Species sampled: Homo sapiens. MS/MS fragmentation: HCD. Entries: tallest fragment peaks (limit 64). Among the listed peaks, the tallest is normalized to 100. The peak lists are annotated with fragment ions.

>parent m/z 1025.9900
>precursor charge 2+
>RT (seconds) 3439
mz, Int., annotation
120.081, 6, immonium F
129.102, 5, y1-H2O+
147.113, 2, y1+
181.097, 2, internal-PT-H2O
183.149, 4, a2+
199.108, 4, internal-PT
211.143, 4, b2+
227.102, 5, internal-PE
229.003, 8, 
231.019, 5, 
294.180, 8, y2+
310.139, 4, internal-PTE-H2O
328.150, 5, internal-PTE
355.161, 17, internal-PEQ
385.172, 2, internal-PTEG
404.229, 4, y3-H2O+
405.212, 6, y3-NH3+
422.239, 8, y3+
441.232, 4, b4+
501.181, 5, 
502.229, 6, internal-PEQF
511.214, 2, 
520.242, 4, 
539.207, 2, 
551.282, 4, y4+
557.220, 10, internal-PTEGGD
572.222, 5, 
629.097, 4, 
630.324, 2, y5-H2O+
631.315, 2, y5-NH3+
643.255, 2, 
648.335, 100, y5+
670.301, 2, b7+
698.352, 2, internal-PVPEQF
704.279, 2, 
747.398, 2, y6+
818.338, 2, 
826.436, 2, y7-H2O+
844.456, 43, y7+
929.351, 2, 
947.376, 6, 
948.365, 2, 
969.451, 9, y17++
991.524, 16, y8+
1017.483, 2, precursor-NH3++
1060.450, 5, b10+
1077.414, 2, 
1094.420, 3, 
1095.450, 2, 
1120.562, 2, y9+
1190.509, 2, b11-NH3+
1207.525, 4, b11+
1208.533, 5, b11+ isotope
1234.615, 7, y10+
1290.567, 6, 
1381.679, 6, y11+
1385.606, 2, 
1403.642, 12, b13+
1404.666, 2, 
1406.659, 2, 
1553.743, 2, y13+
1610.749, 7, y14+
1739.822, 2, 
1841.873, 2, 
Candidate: IPTEGGDFNEFPVPEQFK (99%)
Modified residues: none
Calculated monoisotopic mass: 2049.9684 Da
Bond coverage: 15 of 17
Source protein: Adenylyl cyclase-associated protein 1 (CAP1, Q01518)
Position in protein: 441-458
Residues the ladder does not order: T3-E4, G6-D7